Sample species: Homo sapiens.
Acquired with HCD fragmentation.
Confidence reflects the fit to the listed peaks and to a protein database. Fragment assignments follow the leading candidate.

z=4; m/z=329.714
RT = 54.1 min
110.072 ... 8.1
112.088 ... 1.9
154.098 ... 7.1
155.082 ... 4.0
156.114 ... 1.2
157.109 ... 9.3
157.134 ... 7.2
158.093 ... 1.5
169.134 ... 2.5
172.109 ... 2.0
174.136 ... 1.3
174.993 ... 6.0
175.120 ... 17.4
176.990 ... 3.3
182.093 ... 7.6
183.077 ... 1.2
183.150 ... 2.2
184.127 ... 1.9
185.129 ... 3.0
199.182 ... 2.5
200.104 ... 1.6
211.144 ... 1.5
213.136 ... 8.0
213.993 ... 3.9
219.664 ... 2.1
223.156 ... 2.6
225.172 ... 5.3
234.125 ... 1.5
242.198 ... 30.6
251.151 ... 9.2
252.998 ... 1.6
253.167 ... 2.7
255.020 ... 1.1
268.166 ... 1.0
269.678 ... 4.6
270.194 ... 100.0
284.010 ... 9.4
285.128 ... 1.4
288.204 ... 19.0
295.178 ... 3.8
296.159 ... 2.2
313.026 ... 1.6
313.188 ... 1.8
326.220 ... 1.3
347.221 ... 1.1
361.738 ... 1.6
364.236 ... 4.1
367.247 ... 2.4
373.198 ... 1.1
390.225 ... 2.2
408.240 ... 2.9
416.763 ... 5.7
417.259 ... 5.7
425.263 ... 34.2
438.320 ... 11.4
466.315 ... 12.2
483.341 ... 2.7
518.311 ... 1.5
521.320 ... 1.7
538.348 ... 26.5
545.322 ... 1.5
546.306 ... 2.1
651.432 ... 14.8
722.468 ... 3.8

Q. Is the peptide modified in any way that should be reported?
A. None.

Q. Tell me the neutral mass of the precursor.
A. 1314.827 Da [(m/z − 1.00728) × 4].

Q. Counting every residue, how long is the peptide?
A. 11 residues long.

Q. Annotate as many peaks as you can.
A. 110.072 imm. H, 112.088 imm. R-NH3, 157.109 y1-H2O, 157.134 internal AL-CO, 158.093 y1-NH3, 172.109 internal QA-CO, 175.120 y1, 183.150 internal IP-CO, 184.127 b3²⁺, 185.129 internal AL, 200.104 internal QA, 211.144 internal IP, 213.136 y3²⁺, 223.156 internal LH-CO, 242.198 a2, 251.151 internal LH, 253.167 b2-NH3, 269.678 y4²⁺, 270.194 b2, 288.204 y2, 313.188 internal QAL, 326.220 y5²⁺, 361.738 y6²⁺, 364.236 internal LLH, 367.247 b3, 408.240 y3-NH3, 417.259 y7-NH3²⁺, 425.263 y3, 438.320 a4, 466.315 b4, 521.320 y4-NH3, 538.348 y4, 651.432 y5, 722.468 y6

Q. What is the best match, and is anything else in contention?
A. RIPVQALLHLR
Chance of being right: 99%

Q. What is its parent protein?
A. Guanine nucleotide-binding protein-like 1 (GNL1, P36915), residues 450 to 460.

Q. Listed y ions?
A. y1, y2, y3, y4, y5 and y6.